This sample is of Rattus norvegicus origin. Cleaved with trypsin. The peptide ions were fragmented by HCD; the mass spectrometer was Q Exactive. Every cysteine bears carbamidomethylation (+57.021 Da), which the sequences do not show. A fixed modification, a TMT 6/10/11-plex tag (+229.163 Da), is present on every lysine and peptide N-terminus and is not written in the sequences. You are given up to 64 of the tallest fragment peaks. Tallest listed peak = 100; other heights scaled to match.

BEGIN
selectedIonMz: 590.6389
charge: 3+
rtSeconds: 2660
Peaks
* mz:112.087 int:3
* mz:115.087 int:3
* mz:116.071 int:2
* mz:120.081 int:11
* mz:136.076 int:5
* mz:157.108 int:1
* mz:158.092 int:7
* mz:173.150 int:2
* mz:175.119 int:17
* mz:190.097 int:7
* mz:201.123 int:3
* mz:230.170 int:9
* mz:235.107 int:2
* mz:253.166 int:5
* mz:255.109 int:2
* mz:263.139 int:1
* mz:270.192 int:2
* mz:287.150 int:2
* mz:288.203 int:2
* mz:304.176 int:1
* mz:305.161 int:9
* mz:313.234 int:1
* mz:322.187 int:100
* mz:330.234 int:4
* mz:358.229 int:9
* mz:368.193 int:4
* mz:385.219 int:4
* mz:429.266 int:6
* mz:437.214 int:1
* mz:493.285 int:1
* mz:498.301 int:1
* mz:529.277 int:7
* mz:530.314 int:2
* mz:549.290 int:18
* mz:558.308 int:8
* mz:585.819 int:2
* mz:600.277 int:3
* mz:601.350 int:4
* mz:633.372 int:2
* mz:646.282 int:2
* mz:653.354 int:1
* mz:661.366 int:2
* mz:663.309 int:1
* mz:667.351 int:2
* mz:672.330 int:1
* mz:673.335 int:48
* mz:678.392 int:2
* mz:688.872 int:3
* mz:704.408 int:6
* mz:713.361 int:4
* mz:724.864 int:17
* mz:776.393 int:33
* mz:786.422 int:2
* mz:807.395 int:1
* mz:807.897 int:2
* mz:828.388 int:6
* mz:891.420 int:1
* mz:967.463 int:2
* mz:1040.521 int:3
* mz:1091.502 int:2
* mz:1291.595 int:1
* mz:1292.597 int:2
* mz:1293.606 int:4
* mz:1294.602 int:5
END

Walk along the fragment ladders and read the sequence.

Since the precursor at m/z 590.6389 has charge 3+, its neutral mass is 1768.895 Da.

y ions, from the C-terminus, starting at water plus a proton (19.018):
y1 175.119: +156.101 = R
y2 322.187: +147.068 = F
y3 437.214: +115.027 = D
y4 600.277: +163.063 = Y
y5 713.361: +113.084 = L/I
y6 828.388: +115.027 = D
Remainder from the last y ion to MH+: 941.51 = residues left unassigned

With a proton (1.007) as the starting point, the b ladder from the N-terminus reads:
b1 358.229: +357.222 = Q with the terminal +229.16
b2 429.266: +71.037 = A
b3 558.308: +129.042 = E
b4 673.335: +115.027 = D
b5 786.422: +113.087 = L/I

b 786.422 plus y 828.388 differs from the neutral mass plus two protons by 156.10 = R

The peptide in the match is QAEDIRDIYDFR, at 1768.895 Da by calculation. The steps do not tell L from I, so the letters chosen there are not shown by the ladders.

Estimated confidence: high
Peak annotations: 175.12 (y(1)) | 322.19 (y(2)) | 437.21 (y(3)) | 600.28 (y(4)) | 713.36 (y(5)) | 828.39 (y(6)) | 549.29 (y(8)(2+)) | 358.23 (b(1)) | 429.27 (b(2)) | 558.31 (b(3)) | 673.34 (b(4)) | 786.42 (b(5)) | 529.28 (b(7)(2+)) | 585.82 (b(8)(2+)) | 667.35 (b(9)(2+)) | 724.86 (b(10)(2+)) | 157.11 (y(1)-18) | 158.09 (y(1)-17) | 304.18 (y(2)-18) | 305.16 (y(2)-17) | 967.46 (y(7)-17) | 1040.52 (b(7)-17) | 330.23 (a(1)) | 530.31 (a(3)) | 270.19 (int. IR) | 385.22 (int. DIR) | 498.30 (int. IRDI) | 112.09 (imm R-17) | 120.08 (imm F) | 136.08 (imm Y) | 230.17 (whole tag)